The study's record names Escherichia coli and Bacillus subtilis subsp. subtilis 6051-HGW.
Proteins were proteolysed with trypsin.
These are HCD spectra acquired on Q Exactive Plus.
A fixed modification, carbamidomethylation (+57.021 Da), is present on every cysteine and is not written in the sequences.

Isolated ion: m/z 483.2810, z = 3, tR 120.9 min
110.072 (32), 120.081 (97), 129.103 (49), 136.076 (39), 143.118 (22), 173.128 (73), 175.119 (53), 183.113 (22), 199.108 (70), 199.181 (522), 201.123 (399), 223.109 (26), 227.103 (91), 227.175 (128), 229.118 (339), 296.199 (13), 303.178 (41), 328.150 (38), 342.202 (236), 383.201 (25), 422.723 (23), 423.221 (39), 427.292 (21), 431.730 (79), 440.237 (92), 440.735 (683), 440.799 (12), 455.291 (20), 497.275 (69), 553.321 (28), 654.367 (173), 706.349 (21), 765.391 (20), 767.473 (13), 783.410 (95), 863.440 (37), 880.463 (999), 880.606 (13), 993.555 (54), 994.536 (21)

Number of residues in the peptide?
12 residues.

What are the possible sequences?
ILDIIPETLHQR (99%)

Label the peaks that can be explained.
880.463 [y7] | 440.735 [y7++] | 199.181 [a2] | 201.123 [int LD-CO] | 229.118 [int LD] | 342.202 [b3] | 654.367 [y5] | 227.175 [b2] | 783.410 [y6] | 440.237 [y3] | 227.103 [int PE] | 431.730 [y7-H2O++] | 199.108 [int PE-CO] | 497.275 [y8++] | 993.555 [y8] | 175.119 [y1] | 303.178 [y2] | 328.150 [int PET] | 863.440 [y7-NH3] | 110.072 [imm H] | 553.321 [y4] | 383.201 [y6-H2O++] | 706.349 [int PETLHQ] | 427.292 [a4] | 455.291 [b4]

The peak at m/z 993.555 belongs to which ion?
m/z 993.555 is identified as y8, representing the last 8 residues (IPETLHQR), charge 1+.

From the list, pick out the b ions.
b2, b3 and b4.

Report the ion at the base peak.
Ion y7 is the peak at m/z 880.463: the last 7 residues (PETLHQR), charge 1+.